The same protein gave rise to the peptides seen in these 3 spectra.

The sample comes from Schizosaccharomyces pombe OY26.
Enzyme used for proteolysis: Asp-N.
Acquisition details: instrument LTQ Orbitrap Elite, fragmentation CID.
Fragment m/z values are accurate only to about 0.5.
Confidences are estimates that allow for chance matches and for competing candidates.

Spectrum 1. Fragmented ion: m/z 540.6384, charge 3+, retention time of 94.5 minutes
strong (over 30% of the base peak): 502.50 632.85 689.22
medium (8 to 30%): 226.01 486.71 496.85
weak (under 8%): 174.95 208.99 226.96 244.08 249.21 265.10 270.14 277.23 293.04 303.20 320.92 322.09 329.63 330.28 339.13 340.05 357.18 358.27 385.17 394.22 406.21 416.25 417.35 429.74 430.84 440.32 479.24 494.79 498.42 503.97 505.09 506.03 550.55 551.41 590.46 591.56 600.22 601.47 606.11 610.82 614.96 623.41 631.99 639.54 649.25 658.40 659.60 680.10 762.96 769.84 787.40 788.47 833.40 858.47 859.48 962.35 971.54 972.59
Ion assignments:
mz,ion
226.01,b2-H2O
244.08,b2
303.20,y2
339.13,b3-H2O
357.18,b3
358.27,b3 M+1
394.22,y6++
416.25,y3
429.74,y7++
486.71,y8++
502.50,y12+++
632.85,y10++
658.40,y5
659.60,y5 M+1
689.22,y11++
787.40,y6
788.47,y6 M+1
833.40,b7
858.47,y7
859.48,y7 M+1
971.54,y8
972.59,y8 M+1
Assignment: DKLYELAEELIKR (prob. 99%)

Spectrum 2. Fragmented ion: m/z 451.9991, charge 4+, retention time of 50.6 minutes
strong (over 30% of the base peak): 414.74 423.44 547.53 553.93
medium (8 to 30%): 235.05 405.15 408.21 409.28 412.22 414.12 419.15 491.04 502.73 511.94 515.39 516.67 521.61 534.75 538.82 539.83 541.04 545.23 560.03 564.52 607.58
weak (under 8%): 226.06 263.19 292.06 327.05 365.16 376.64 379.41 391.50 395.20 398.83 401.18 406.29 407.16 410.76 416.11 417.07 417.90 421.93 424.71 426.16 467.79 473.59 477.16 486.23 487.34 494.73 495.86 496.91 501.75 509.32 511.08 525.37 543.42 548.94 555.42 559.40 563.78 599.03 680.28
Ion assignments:
mz,ion
409.28,b7++
545.23,y13+++ or y4-NH3
553.93,b14+++
607.58,y10++
Assignment: DGKYQPKEAILRMKQ (prob. 99%)

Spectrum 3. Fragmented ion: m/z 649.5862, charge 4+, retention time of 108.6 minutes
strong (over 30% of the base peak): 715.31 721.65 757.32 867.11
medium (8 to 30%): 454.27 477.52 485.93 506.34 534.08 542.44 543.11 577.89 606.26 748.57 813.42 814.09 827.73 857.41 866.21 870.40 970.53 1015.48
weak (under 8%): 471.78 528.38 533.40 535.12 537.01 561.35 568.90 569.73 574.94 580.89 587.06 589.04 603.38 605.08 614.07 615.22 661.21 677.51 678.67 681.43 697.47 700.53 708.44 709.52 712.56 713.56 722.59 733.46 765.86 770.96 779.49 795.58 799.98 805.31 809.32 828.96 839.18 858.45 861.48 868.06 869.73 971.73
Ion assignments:
mz,ion
454.27,y3
485.93,b9++
542.44,b10++
577.89,b11++
606.26,y9++
661.21,b6
681.43,y5
721.65,y11++
757.32,y12++
813.42,y13++
827.73,b15++ or y21+++
857.41,b8
870.40,y14++
970.53,b9
1015.48,b18++
Assignment: DKESNSPVLIAETRLFNNLFKC(+57.02) (prob. 99%)

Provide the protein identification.
Probable glutamine--tRNA ligase (qrs1, Q9Y7Y8).

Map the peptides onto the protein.
DKLYELAEELIKR (339-351), DGKYQPKEAILRMKQ (398-412), DKESNSPVLIAETRLFNNLFKC (692-713).

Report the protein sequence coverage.
The covered part amounts to 50 of 811 residues (6%).